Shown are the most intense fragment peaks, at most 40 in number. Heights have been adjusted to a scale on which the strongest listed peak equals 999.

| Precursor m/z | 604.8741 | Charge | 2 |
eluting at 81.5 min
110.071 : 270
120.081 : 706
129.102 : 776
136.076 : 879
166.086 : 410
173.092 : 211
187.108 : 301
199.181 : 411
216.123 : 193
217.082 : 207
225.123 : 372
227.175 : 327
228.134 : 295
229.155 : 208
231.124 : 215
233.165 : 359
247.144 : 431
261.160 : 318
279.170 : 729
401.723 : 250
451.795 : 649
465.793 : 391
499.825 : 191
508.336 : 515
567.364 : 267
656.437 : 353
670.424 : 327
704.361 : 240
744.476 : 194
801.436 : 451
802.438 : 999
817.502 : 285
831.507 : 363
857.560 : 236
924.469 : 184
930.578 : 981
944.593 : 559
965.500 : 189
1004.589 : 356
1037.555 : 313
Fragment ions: 166.086 (y1+); 279.170 (y2+); 187.108 (b2+); 670.424 (b6+); 930.578 (b8+); 465.793 (b8++); 261.160 (y2-H2O+); 120.081 (Imm-F)
Best match: VSKKNIFLLF
Confidence in the match: 0.99
Alternative assignments: none
Elemental formula: C60H97N13O13
Calculated monoisotopic mass: 1207.7329 Da
Precursor mass error: +0.6 ppm
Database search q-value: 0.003
Source protein: Double-stranded RNA-specific adenosine deaminase (ADAR, P55265)
Observed mass: 1207.734 Da
Residues the ladder does not order: V1-S2, K3-I6, F7-L8

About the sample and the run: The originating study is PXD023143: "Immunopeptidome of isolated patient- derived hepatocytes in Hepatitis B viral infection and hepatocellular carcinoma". The sample derives from Homo sapiens. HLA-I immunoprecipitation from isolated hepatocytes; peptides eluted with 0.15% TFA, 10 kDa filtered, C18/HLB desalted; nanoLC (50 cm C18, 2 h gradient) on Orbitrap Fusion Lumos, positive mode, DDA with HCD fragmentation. Sample conditions: extract: HLA-I bound peptides (immunoprecipitation). Digestion: none; peptides measured without protease treatment. The fragmentation method was HCD, and the measurements were made on Orbitrap Fusion Lumos.